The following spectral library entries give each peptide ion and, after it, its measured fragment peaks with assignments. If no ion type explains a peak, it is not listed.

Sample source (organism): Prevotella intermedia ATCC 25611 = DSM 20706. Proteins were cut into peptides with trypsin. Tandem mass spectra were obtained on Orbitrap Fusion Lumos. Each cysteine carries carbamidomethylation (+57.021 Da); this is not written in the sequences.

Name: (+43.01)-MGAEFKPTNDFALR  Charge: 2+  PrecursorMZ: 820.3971
- 120.080; 186 immonium F
- 129.066; 130 GA internal
- 147.058; 311 a1
- 175.119; 575 y1
- 201.087; 167 AE internal
- 204.080; 293 a2
- 232.075; 1435 b2
- 258.108; 275 GAE internal
- 275.117; 290 a3
- 276.171; 691 FK internal
- 303.112; 2502 b3
- 348.156; 152 AEF internal
- 359.240; 226 y3
- 404.160; 526 a4
- 405.179; 175 GAEF internal
- 414.143; 147 b4-H2O
- 428.177; 153 PTND internal
- 432.154; 2247 b4
- 467.242; 145 y8++
- 506.308; 1759 y4
- 531.290; 198 y9++
- 551.227; 532 a5
- 561.211; 107 b5-H2O
- 579.223; 822 b5
- 621.335; 202 y5
- 660.340; 110 y11-H2O++
- 707.318; 265 b6
- 733.375; 263 y13++
- 735.377; 249 y6
- 804.370; 153 b7
- 811.392; 211 p-H2O++
- 811.891; 253 p-NH3++
- 836.425; 420 y7
- 915.468; 216 y8-H2O
- 916.455; 410 y8-NH3
- 933.477; 9999 y8
- 1043.561; 100 y9-H2O
- 1044.548; 177 y9-NH3
- 1061.571; 2023 y9
- 1134.487; 204 b10
- 1208.639; 1677 y10
- 1337.681; 542 y11
- 1408.714; 202 y12
- 1465.729; 168 y13
Confidence in the match: 0.85